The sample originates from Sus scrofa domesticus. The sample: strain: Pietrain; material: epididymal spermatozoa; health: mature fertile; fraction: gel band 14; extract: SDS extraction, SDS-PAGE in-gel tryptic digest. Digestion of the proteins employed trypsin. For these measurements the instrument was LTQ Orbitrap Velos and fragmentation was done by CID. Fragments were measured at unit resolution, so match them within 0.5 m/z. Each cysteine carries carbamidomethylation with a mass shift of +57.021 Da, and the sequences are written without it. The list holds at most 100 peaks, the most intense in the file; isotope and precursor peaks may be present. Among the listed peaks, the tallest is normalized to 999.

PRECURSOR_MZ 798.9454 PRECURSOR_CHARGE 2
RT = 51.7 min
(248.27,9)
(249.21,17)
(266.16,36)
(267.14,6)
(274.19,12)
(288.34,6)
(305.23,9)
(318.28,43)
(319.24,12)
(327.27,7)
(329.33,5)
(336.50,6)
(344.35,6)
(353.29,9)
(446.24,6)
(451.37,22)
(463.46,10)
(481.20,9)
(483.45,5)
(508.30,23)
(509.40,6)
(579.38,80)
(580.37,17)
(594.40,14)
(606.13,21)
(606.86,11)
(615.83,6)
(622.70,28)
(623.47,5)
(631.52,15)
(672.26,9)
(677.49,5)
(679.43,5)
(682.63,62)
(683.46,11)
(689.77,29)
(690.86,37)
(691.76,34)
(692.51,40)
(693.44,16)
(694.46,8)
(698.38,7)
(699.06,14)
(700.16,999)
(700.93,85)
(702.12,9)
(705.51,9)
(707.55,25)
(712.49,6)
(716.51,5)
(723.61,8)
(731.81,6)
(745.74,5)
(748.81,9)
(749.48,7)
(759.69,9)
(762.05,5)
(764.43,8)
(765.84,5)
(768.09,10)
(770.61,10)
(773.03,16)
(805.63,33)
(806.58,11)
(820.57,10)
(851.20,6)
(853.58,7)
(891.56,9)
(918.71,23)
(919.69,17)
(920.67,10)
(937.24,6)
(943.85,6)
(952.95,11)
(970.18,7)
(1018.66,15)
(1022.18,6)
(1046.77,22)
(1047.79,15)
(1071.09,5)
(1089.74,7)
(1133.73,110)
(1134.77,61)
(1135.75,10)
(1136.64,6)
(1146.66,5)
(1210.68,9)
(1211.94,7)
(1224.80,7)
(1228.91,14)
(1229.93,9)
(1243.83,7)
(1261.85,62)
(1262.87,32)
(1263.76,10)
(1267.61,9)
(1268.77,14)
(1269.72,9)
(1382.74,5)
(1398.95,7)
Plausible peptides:
1) TPHQSQLLIAGYLR - very high, 99%
Modifications: none | Chemical formula: C72H117N21O20 | Calculated monoisotopic mass: 1595.8784 Da | Precursor error: -1.3 ppm | Bond coverage: 10 of 13 | Order not shown by the fragments: T1-P2, Y12-R14
Labelled peaks: y12++ 700.16 | y10 1133.73 | y5 579.38 | y11 1261.85 | y10 isotope 1134.77 | b3-H2O 318.28 | y6 692.51 | y7 805.63 | y11 isotope 1262.87 | y4 508.30 | y8 918.71 | y9 1046.77 | y3 451.37 | y5 isotope 580.37 | y6 isotope 693.44 | y9 isotope 1047.79 | y7 isotope 806.58 | y4 isotope 509.40